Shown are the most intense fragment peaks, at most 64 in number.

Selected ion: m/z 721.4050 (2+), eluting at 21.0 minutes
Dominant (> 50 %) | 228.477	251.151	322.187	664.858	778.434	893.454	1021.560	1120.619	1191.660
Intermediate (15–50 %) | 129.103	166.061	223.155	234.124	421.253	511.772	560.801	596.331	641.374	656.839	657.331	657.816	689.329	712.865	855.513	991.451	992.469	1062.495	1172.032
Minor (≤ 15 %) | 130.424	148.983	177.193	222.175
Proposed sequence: IHAVKDHGLQAPR
P(correct): 99%
Modified residues: none
Elemental formula: C63H104N22O17
Monoisotopic mass: 1440.7950 Da
Precursor error: +0.3 ppm
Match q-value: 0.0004
Protein: Isoform 2 of Myc-associated zinc finger protein (MAZ, P56270-2)
Position in protein: 436-448
Species: Homo sapiens
Residues the ladder does not order: G8-R13
Labelled peaks: a2 223.155 | b2 251.151 | b3 322.187 | b4 421.253 | y11²⁺ 596.331 | y6 641.374 | y12²⁺ 664.858 | y7 778.434 | y8 893.454 | y9 1021.560 | y10 1120.619 | y11 1191.660

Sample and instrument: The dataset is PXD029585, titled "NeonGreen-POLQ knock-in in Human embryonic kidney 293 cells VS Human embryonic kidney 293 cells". Organism: Homo sapiens. Proteins were digested with trypsin. Fragmentation was carried out by HCD, with Orbitrap Exploris 480 as the instrument.